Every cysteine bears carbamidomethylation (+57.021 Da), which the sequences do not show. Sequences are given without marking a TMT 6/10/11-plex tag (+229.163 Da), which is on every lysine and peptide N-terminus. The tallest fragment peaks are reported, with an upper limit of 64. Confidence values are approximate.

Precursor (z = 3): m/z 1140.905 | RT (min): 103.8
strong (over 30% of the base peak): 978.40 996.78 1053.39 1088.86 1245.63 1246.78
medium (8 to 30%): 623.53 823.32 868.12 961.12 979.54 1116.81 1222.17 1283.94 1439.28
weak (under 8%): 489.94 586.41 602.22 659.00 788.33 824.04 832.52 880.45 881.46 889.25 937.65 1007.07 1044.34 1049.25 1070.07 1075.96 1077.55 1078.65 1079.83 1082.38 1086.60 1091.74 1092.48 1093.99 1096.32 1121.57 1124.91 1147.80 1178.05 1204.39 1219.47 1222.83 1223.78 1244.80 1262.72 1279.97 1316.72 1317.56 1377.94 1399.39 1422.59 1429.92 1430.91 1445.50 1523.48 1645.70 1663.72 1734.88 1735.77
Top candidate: SGEVDATSDQEESVAWALAPAVPQS(ph)PLK
Reliability: confident, 99%
Modifications: phosphorylation on S25
Explained intensity: 73%
Backbone bonds with an ion: 12 of 27
Source protein: Holliday junction recognition protein (HJURP, Q8NCD3)
Location: 116-143
Measured neutral mass: 3419.693 Da
Fragment matches: y3 (586.41) | b4 (602.22) | y9^2 (623.53) | y10^2 (659.00) | b6 (788.33) | b14-18^2 (823.32) | b14^2 (832.52) | b15^2 (868.12) | b16^2 (961.12) | y6 (978.40) | b17^2 (996.78) | b18^2 (1053.39) | y7 (1077.55) | y7+i (1078.65) | b19^2 (1088.86) | y19-98^2 (1116.81) | y9-98 (1147.80) | b10 (1219.47) | b22^2 (1222.17) | y9 (1245.63) | y9+i (1246.78) | y10 (1316.72) | y11 (1429.92) | y11+i (1430.91) | b14-18 (1645.70) | b14 (1663.72) | b15 (1734.88)

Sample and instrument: The biological source of the sample is Homo sapiens. Nuclear/cytosolic fractionation; LysC/trypsin digestion, TMT labelling and pooling, Fe-NTA phosphopeptide enrichment, high-pH reversed-phase fractionation (6 fractions); nanoLC on Accucore150 C18, Orbitrap Fusion Lumos, SPS-MS3 TMT. Sample conditions: strain: HEK293T; material: cells; extract: phosphopeptide enrichment (Fe-NTA); fraction: 5. The protease here was trypsin. Run on Orbitrap Fusion Lumos, fragmented with CID. Fragments were measured at unit resolution, so match them within 0.5 m/z.